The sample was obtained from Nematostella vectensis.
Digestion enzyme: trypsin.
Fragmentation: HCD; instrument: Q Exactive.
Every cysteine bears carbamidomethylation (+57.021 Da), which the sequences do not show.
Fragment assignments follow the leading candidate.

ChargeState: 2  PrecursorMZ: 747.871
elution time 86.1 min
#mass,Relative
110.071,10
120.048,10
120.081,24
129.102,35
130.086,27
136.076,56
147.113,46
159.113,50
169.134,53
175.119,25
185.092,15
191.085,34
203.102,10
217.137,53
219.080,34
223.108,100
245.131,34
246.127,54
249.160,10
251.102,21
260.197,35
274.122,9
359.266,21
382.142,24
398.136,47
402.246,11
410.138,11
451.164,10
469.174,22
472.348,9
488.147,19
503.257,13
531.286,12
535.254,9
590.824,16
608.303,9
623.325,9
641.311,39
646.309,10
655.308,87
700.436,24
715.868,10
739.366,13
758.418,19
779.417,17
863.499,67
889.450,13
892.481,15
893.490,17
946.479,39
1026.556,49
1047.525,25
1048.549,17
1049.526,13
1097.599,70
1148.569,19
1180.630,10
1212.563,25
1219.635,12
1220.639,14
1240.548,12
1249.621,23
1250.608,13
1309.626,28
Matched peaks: y1 (147.113); y2 (260.197); y3 (359.266); y4 (472.348); y6 (700.436); y7 (863.499); y8 (1026.556); y9 (1097.599); b2 (251.102); b3 (398.136); b4 (469.174); y1-H2O (129.102); y1-NH3 (130.086); y10-CH4SO (1180.630); b4-H2O (451.164); a2 (223.108); parent-CH4SO(2+) (715.868); internal YM(+15.99)A (382.142); immonium Y (136.076)
Assignment: SYM(+15.99)AYYNNLVLK (secure, 99%)
Modifications: oxidation on M3
Chemical formula: C69H103N15O20S
Calculated mass: 1493.7225 Da
Explained intensity: 40%
Backbone bonds with an ion: 9 of 11
Protein match: Vitellogenin (NEMVEDRAFT_v1g205229, A7S177)
Residues: 678-689
Measured neutral mass: 1493.727 Da
Termini: one end was not made by the enzyme